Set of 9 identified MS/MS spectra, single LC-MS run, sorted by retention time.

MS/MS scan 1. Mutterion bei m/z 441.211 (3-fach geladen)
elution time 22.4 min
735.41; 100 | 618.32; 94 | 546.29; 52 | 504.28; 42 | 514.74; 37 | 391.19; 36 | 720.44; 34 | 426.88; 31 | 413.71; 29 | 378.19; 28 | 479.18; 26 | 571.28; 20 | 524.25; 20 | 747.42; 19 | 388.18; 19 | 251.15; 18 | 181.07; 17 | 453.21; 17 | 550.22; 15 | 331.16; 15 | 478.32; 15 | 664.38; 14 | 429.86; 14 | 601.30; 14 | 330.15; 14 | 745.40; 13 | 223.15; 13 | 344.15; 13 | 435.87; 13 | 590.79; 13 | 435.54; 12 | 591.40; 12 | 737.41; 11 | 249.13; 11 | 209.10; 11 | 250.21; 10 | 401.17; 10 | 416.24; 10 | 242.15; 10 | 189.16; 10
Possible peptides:
1) (carb)-HLSDAHNISER (0.99)
Assigned peaks: 391.19 [y3], 504.28 [y4], 618.32 [y5], 378.19 [y6^2], 413.71 [y7^2], 514.74 [y9^2], 571.28 [y10^2], 181.07 [b1], 601.30 [y5-NH3], 401.17 [b7-NH3^2], 435.54 [prec-NH3^3], 435.87 [prec-NH3^3 isotope]

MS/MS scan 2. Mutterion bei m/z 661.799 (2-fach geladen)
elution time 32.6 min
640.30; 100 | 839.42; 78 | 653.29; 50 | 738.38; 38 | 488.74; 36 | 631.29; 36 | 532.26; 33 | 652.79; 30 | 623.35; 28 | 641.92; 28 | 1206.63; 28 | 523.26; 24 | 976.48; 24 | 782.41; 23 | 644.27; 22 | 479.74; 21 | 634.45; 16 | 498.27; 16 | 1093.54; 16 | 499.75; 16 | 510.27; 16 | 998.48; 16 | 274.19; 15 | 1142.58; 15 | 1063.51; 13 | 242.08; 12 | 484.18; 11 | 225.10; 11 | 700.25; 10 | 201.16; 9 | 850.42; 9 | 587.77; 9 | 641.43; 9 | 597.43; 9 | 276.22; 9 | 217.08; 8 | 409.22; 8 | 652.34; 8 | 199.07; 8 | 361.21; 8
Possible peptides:
1) (carb)-SESHTDLTFSR (0.99)
Assigned peaks: 409.22 [y3], 510.27 [y4], 623.35 [y5], 738.38 [y6], 839.42 [y7], 976.48 [y8], 488.74 [y8^2], 1063.51 [y9], 532.26 [y9^2], 484.18 [b4], 700.25 [b6], 479.74 [y8-H2O^2], 523.26 [y9-H2O^2], 587.77 [y10-H2O^2], 242.08 [b2-H2O], 652.79 [prec-H2O^2], 653.29 [prec-NH3^2], 199.07 [int(ES-H2O)], 217.08 [int(ES)], 225.10 [int(SH)]

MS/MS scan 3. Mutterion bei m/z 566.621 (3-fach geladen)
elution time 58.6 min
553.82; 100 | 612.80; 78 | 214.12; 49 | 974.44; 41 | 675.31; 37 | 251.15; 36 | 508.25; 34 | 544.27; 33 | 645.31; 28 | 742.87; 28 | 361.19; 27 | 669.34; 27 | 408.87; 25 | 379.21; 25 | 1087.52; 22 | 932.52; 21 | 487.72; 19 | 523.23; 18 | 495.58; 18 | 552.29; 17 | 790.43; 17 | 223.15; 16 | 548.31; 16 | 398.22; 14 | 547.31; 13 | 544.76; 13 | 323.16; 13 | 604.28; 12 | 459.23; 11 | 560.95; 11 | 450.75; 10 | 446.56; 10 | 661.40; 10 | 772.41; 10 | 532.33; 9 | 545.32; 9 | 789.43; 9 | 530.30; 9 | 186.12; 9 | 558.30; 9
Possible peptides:
1) (carb)-GIFLHLSNQHEFGR (0.99)
Assigned peaks: 379.21 [y3], 508.25 [y4], 645.31 [y5], 323.16 [y5^2], 974.44 [y8], 487.72 [y8^2], 1087.52 [y9], 544.27 [y9^2], 612.80 [y10^2], 669.34 [y11^2], 446.56 [y11^3], 742.87 [y12^2], 495.58 [y12^3], 214.12 [b2], 361.19 [b3], 604.28 [y10-NH3^2], 186.12 [a2], 560.95 [prec-NH3^3], 223.15 [int(LH-CO)], 251.15 [int(LH)], 398.22 [int(FLH)]

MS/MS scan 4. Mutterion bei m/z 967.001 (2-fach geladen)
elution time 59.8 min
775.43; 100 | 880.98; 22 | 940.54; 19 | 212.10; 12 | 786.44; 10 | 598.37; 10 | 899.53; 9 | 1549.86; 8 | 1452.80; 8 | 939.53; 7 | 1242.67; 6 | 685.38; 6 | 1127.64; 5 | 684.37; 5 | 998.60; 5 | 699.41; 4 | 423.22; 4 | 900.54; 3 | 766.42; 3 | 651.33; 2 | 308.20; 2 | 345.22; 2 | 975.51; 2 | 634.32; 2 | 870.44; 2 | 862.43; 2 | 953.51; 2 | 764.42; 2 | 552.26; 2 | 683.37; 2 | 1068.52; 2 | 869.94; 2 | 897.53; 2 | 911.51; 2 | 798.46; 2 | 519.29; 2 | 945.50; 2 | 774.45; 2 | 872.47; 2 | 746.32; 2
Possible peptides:
1) (carb)-EPNPPIDEVISTPGVVAR (0.99)
Assigned peaks: 345.22 [y3], 598.37 [y6], 699.41 [y7], 786.44 [y8], 899.53 [y9], 998.60 [y10], 1127.64 [y11], 1242.67 [y12], 1452.80 [y14], 1549.86 [y15], 775.43 [y15^2], 880.98 [y17^2], 766.42 [y15-H2O^2], 872.47 [y17-NH3^2], 212.10 [int(PN)], 308.20 [int(PPI)], 423.22 [int(PPID)], 519.29 [int(PNPPI)], 552.26 [int(PPIDE)], 634.32 [int(PNPPID)], 651.33 [int(PPIDEV)]

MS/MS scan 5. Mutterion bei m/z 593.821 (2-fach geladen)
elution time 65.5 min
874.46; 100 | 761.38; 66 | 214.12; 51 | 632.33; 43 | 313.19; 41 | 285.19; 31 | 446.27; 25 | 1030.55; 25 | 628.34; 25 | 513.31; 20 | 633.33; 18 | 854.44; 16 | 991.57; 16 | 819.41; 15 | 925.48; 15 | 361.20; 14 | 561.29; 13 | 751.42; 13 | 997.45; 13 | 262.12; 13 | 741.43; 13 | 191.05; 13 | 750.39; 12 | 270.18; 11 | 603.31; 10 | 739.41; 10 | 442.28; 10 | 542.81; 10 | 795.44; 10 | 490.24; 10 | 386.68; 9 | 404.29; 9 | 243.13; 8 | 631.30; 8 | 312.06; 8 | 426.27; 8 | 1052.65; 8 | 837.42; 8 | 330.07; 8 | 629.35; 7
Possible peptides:
1) (carb)-LGVLEADSAIR (0.99)
Assigned peaks: 446.27 [y4], 561.29 [y5], 632.33 [y6], 761.38 [y7], 874.46 [y8], 1030.55 [y10], 214.12 [b2], 313.19 [b3], 426.27 [b4], 285.19 [a3], 243.13 [int(LE)], 270.18 [int(GVL)]

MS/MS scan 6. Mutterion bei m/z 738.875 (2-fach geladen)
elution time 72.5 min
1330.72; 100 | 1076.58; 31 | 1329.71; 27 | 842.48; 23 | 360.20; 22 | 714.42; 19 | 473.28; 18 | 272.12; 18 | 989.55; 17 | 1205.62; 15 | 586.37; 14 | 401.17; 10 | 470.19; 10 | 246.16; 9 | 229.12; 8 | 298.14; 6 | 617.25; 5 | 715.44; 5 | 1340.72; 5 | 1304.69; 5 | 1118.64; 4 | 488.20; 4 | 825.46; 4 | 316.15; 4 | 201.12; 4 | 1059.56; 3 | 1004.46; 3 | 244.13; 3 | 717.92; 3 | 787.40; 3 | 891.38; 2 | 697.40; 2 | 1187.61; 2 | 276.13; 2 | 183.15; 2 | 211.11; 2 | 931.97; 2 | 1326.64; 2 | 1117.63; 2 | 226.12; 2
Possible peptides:
1) (carb)-EVESFQQLLNAR (0.99)
Assigned peaks: 246.16 [y2], 360.20 [y3], 473.28 [y4], 586.37 [y5], 714.42 [y6], 842.48 [y7], 989.55 [y8], 1076.58 [y9], 1205.62 [y10], 1304.69 [y11], 272.12 [b2], 401.17 [b3], 488.20 [b4], 891.38 [b7], 1004.46 [b8], 697.40 [y6-NH3], 825.46 [y7-NH3], 1059.56 [y9-NH3], 1187.61 [y10-H2O], 470.19 [b4-H2O], 617.25 [b5-H2O], 244.13 [a2], 201.12 [int(VE-CO)], 211.11 [int(VE-H2O)], 229.12 [int(VE)], 276.13 [int(FQ)], 298.14 [int(VES-H2O)], 316.15 [int(VES)]

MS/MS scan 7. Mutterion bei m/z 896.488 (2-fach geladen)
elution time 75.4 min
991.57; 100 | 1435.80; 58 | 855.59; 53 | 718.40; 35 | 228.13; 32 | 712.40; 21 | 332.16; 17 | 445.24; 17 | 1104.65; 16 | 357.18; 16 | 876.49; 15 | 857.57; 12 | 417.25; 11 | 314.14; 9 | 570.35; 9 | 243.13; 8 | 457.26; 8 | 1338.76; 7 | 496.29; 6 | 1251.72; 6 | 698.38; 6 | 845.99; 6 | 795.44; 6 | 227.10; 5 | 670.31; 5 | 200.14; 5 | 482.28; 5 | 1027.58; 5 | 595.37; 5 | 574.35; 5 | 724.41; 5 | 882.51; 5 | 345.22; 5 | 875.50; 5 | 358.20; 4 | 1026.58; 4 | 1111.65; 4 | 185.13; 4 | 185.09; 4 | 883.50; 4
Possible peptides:
1) (carb)-ALEPSFLPVAELHGLR (0.99)
Assigned peaks: 345.22 [y3], 482.28 [y4], 595.37 [y5], 724.41 [y6], 795.44 [y7], 991.57 [y9], 496.29 [y9^2], 1104.65 [y10], 1251.72 [y11], 1338.76 [y12], 1435.80 [y13], 718.40 [y13^2], 228.13 [b2], 357.18 [b3], 200.14 [a2], 185.09 [int(PS)], 227.10 [int(EP)], 243.13 [int(LE)], 332.16 [int(PSF)], 445.24 [int(PSFL)]

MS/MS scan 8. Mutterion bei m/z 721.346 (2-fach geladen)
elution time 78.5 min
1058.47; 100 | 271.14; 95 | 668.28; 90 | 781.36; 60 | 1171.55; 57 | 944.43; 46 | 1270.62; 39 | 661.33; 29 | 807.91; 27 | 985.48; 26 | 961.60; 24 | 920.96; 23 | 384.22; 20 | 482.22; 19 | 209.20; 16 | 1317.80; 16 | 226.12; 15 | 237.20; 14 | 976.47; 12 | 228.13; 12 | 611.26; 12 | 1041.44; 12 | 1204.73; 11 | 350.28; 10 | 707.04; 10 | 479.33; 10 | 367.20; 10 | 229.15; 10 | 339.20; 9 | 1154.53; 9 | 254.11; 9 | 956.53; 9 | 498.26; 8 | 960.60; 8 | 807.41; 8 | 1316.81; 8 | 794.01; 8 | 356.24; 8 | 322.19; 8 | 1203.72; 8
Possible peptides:
1) (carb)-QVLNYLGEC(cam)FR (0.99)
Assigned peaks: 322.19 [y2], 482.22 [y3], 611.26 [y4], 668.28 [y5], 781.36 [y6], 944.43 [y7], 1058.47 [y8], 1171.55 [y9], 1270.62 [y10], 271.14 [b2], 384.22 [b3], 498.26 [b4], 661.33 [b5], 1041.44 [y8-NH3], 1154.53 [y9-NH3], 254.11 [b2-NH3], 367.20 [b3-NH3], 228.13 [int(LN)]

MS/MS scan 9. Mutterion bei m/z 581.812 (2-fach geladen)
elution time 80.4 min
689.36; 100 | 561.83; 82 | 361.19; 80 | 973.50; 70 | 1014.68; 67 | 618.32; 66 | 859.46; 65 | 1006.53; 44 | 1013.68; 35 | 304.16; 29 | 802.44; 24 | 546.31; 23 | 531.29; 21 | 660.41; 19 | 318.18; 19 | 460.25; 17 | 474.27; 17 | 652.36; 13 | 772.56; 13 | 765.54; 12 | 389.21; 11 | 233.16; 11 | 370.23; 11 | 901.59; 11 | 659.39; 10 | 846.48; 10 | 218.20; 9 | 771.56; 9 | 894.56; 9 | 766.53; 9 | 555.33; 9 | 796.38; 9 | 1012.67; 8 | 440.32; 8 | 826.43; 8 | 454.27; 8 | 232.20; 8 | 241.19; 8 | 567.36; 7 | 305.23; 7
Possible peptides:
1) (carb)-LFGLASAAVDR (0.99)
Assigned peaks: 389.21 [y3], 460.25 [y4], 531.29 [y5], 618.32 [y6], 689.36 [y7], 802.44 [y8], 859.46 [y9], 1006.53 [y10], 304.16 [b2], 361.19 [b3], 474.27 [b4], 318.18 [int(FGL)]

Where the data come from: Origin (species): Homo sapiens. Recorded for this sample: strain: BT-474; material: cultured breast cancer cells; extract: full proteome, hydrophilic strong anion exchange fractionation; fraction: 10. Digestion: trypsin. Which fragmentation method? HCD.